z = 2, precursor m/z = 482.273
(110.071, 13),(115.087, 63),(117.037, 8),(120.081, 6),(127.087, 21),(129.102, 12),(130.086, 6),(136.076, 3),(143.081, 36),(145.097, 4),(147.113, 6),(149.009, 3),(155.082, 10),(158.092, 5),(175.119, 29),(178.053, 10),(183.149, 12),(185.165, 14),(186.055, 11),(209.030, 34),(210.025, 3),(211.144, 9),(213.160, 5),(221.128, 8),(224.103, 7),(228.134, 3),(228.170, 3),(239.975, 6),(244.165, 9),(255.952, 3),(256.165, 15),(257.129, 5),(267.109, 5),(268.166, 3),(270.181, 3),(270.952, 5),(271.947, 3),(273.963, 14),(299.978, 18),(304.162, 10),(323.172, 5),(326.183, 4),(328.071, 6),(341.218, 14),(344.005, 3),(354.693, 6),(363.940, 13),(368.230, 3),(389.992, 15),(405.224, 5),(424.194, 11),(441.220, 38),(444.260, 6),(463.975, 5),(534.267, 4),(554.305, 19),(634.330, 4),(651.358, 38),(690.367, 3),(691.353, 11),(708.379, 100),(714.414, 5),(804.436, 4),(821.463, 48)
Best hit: (carb)-VLGPIHER
Estimated confidence: 99%
PTMs: carbamylation on the N-terminus
Intensity explained: 65%
Protein: UDP-N-acetylglucosamine--dolichyl-phosphate N-acetylglucosaminephosphotransferase (DPAGT1, Q9H3H5)
Protein positions: 370-377
Organism: Homo sapiens
Observed mass: 962.531 Da
Order not fixed by the main ion series: none
Ions assigned:
- 110.071: Imm-H
- 115.087: a1
- 127.087: internal GP-CO
- 143.081: b1
- 155.082: internal GP
- 158.092: y1-NH3
- 175.119: y1
- 183.149: internal PI-CO
- 211.144: internal PI
- 228.170: a2
- 256.165: b2
- 267.109: internal HE
- 268.166: internal LGP
- 304.162: y2
- 326.183: y5 2+
- 354.693: y6 2+
- 405.224: internal GPIH
- 424.194: y3-NH3
- 441.220: y3
- 554.305: y4
- 634.330: y5-NH3
- 651.358: y5
- 690.367: y6-H2O
- 691.353: y6-NH3
- 708.379: y6
- 804.436: y7-NH3
- 821.463: y7

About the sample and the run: Sampled organism(s): Homo sapiens. Sample details: clinical group: histologically normal; time: adult; material: CD4+ T cells; extract: basic reversed-phase peptide fractionation; method: basic reversed-phase fractionation, LTQ Orbitrap Velos; fraction: 05. The proteins had been digested by trypsin. How were the ions fragmented? By HCD.